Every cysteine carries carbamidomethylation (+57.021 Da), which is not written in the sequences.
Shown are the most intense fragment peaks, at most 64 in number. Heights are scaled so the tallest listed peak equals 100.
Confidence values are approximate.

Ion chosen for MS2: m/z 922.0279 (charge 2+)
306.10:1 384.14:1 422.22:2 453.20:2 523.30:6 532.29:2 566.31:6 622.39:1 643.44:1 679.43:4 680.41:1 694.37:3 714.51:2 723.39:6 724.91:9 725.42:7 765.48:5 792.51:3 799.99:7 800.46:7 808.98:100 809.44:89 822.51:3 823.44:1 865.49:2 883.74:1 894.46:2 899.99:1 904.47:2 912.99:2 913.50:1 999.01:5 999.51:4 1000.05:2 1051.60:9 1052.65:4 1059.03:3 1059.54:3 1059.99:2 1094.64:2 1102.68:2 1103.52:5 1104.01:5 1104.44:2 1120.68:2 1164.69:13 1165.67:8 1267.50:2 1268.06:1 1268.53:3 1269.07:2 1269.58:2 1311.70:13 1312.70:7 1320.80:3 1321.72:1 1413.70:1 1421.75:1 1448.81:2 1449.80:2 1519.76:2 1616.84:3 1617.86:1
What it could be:
* LIPAHFIQTVTVTFAGK (prob. 99%)
Modified residues: none
Chemical formula: C88H139N21O22
Calculated mass: 1842.0404 Da
Explained intensity: 55%
Cleavages seen: 10 of 16
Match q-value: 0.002
Neutral mass: 1842.041 Da
Peak assignments:
306.10 1 unknown
384.14 1 unknown
422.22 2 y4
453.20 2 unknown
523.30 6 y5
532.29 2 b5
566.31 6 unknown
622.39 1 y6
643.44 1 unknown
679.43 4 b6
680.41 1 b6 isotope
694.37 3 unknown
714.51 2 unknown
723.39 6 y7
724.91 9 y13++
725.42 7 unknown
765.48 5 unknown
792.51 3 b7
799.99 7 y15-H2O++
800.46 7 unknown
808.98 100 y15++
809.44 89 unknown
822.51 3 y8
823.44 1 y8 isotope
865.49 2 unknown
883.74 1 unknown
894.46 2 unknown
899.99 1 unknown
904.47 2 unknown
912.99 2 precursor-H2O++
913.50 1 unknown
999.01 5 unknown
999.51 4 unknown
1000.05 2 unknown
1051.60 9 y10
1052.65 4 y10 isotope
1059.03 3 unknown
1059.54 3 unknown
1059.99 2 unknown
1094.64 2 unknown
1102.68 2 b10-H2O
1103.52 5 unknown
1104.01 5 unknown
1104.44 2 unknown
1120.68 2 b10
1164.69 13 y11
1165.67 8 y11 isotope
1267.50 2 unknown
1268.06 1 unknown
1268.53 3 unknown
1269.07 2 unknown
1269.58 2 unknown
1311.70 13 y12
1312.70 7 y12 isotope
1320.80 3 b12
1321.72 1 b12 isotope
1413.70 1 unknown
1421.75 1 unknown
1448.81 2 y13
1449.80 2 y13 isotope
1519.76 2 unknown
1616.84 3 y15
1617.86 1 y15 isotope

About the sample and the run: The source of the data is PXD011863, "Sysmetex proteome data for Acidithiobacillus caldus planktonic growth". This one is from Acidithiobacillus caldus. Sample details: material: planktonic cells. Digestion of the proteins employed trypsin. The peptides were measured on LTQ Orbitrap Elite. The fragment scans are low resolution (about ±0.5 m/z).